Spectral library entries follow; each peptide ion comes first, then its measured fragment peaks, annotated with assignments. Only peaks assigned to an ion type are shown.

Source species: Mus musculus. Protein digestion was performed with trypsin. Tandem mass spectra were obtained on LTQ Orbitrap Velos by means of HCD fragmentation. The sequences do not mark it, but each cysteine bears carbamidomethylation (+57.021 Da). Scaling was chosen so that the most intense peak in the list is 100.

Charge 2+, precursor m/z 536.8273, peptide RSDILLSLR
86.097 100 imm L/I
112.087 9 imm R-NH3
157.107 6 y1-H2O
158.092 13 y1-NH3
175.119 46 y1
271.178 5 y2-NH3
342.137 6 b3-NH3
359.165 15 b3
472.251 7 b4
528.315 19 p-NH3^2
585.334 9 b5
698.419 4 b6
785.448 5 b7
916.545 5 y8
Assignment confidence: 0.99

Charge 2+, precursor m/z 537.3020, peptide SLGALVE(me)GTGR
86.097 100 imm L/I
112.087 4 imm R-NH3
158.092 6 y1-NH3
171.113 4 int(LG)
173.128 54 a2
175.119 25 y1
183.113 4 b2-H2O
185.163 7 int(LV-CO)
201.123 17 b2
213.160 4 int(LV)
242.149 8 int(LGA)
243.135 6 int(VE(me))
258.145 28 b3
311.171 4 b4-H2O
329.184 6 b4
390.207 13 y4
533.268 16 y5
632.336 16 y6
745.422 8 y7
873.475 11 y9
Assignment confidence: 0.90